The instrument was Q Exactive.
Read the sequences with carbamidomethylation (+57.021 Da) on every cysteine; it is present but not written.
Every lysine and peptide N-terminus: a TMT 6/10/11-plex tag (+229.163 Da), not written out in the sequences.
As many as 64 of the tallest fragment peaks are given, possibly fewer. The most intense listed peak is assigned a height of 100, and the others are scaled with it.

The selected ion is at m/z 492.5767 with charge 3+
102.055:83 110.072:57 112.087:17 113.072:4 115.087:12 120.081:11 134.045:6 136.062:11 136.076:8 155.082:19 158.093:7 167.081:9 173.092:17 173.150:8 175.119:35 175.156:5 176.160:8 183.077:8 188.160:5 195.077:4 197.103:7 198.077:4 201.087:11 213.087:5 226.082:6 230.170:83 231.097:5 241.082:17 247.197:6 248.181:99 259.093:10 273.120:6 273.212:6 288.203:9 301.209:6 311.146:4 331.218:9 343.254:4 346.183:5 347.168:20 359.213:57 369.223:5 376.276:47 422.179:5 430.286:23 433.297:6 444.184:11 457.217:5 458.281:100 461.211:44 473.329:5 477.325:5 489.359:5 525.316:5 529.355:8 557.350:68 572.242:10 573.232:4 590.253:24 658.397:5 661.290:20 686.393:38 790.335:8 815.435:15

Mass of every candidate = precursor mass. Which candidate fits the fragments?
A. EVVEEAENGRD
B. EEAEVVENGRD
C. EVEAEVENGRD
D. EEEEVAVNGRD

Choose A, EVVEEAENGRD. b and y ions matched: 11 for A, 5 for B, 6 for C and 4 for D.

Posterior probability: 99%
Peak annotations: immonium E at 102.055, immonium R-NH3 at 112.087, y1 at 134.045, cleaved tag at 230.170, y2-NH3 at 273.120, a1 at 331.218, y3 at 347.168, b1 at 359.213, a2 at 430.286, y4-NH3 at 444.184, internal-ENGR at 457.217, b2 at 458.281, y4 at 461.211, a3 at 529.355, b3 at 557.350, y5-H2O at 572.242, y5-NH3 at 573.232, y5 at 590.253, a4 at 658.397, y6 at 661.290, b4 at 686.393, y7 at 790.335, b5 at 815.435